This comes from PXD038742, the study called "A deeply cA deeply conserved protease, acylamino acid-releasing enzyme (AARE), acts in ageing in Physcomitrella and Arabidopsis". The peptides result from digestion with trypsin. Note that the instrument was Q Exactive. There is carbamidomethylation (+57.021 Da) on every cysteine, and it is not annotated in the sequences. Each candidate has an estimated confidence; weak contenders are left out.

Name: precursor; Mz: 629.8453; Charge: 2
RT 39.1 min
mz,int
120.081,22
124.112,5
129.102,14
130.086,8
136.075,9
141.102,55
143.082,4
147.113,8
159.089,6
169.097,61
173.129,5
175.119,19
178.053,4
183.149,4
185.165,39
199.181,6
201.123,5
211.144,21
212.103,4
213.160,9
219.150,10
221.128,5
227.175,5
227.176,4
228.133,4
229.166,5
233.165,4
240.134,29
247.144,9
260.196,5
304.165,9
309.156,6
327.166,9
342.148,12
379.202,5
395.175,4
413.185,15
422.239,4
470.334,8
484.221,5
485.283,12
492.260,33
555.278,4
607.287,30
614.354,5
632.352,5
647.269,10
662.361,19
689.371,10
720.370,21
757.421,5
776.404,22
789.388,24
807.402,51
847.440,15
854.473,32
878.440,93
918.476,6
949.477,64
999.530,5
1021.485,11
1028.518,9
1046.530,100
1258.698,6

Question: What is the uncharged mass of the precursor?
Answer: Computed: 1257.676 Da. Method: (m/z − 1.00728) × 2.

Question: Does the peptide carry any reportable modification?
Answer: No.

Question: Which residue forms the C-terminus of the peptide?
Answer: Arginine, i.e. R.

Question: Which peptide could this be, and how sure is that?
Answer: LVPAASLDSVMR [99%]

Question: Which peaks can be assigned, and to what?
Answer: 175.119 is y1, 492.260 is y4, 607.287 is y5, 720.370 is y6, 807.402 is y7, 878.440 is y8, 949.477 is y9, 1046.530 is y10, 213.160 is b2, 789.388 is y7-H2O, 1028.518 is y10-H2O, 185.165 is a2, 141.102 is internal PA-CO, 143.082 is internal AA, 169.097 is internal PA, 173.129 is internal SL-CO, 201.123 is internal SL, 240.134 is internal PAA, 327.166 is internal PAAS, 555.278 is internal PAASLD

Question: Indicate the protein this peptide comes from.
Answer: Uncharacterized protein (LOC112288944, A0A2K1JV90, Physcomitrium patens), residues 366 to 377 (other genes whose proteins hold it: 1).